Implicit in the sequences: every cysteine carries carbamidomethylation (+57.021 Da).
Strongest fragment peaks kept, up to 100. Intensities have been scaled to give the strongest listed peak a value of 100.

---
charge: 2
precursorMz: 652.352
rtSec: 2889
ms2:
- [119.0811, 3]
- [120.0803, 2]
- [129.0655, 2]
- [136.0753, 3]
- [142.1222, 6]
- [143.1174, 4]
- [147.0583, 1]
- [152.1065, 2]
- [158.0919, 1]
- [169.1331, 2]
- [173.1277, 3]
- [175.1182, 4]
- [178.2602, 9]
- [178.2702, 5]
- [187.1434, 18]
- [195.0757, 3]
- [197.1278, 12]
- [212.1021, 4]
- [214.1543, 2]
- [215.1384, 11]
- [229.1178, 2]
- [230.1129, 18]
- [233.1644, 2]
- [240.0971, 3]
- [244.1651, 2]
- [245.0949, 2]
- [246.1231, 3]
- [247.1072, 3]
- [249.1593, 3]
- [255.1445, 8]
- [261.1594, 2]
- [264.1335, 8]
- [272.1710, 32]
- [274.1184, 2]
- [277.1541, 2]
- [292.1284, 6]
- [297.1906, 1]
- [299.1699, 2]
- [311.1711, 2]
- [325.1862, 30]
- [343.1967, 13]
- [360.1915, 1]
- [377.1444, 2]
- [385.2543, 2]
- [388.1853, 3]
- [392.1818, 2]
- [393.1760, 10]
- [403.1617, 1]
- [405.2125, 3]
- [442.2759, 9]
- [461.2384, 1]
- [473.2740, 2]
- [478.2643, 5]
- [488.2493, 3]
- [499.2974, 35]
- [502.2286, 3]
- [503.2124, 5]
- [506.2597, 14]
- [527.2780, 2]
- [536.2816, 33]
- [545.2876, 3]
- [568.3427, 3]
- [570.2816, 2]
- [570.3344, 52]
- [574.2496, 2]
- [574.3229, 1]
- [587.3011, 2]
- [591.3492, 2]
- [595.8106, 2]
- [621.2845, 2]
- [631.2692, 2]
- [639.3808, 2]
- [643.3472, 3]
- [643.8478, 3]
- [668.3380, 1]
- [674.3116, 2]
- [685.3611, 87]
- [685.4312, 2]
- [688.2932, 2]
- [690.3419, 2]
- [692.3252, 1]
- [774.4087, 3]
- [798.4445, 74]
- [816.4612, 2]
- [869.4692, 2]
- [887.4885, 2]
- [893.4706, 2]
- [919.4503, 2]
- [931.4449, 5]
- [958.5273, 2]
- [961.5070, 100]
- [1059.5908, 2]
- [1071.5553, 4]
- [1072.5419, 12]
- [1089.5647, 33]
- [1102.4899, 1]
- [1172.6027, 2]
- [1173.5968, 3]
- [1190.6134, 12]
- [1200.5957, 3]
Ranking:
- ITQYLDAGGIPR	99%
PTMs: none
Elemental formula: C58H94N16O18
Theoretical neutral mass: 1302.6932 Da
Bonds covered: 11 of 11
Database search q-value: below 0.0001
Neutral mass: 1302.689 Da
Residues whose order the peaks leave open: none
Ions assigned:
129.0655: AG internal
136.0753: imm(Y)
158.0919: y1-NH3
175.1182: y1
187.1434: a2
197.1278: b2-H2O
212.1021: TQ-H2O internal
215.1384: b2
229.1178: LD internal
230.1129: TQ internal
255.1445: y2-NH3
264.1335: QY-CO internal
272.1710: y2
277.1541: y6-NH3++
292.1284: QY internal
299.1699: AGGI internal
325.1862: b3-H2O
343.1967: b3
385.2543: y3
392.1818: YLD internal
393.1760: TQY internal
405.2125: QYL internal
442.2759: y4
478.2643: a4
488.2493: b4-H2O
499.2974: y5
506.2597: b4
536.2816: y10-H2O++
545.2876: y10++
570.3344: y6
587.3011: y11-NH3++
595.8106: y11++
643.3472: precursor-H2O++
643.8478: precursor-H2O++ 13C
668.3380: y7-NH3
685.3611: y7
798.4445: y8
919.4503: b9
961.5070: y9
1071.5553: y10-H2O
1072.5419: y10-NH3
1089.5647: y10
1172.6027: y11-H2O
1173.5968: y11-NH3
1190.6134: y11

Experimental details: Conditions of this sample: organism: Papio (baboon). The enzyme used for digestion was trypsin. MS2 spectra: HCD, acquired on Orbitrap Fusion Lumos.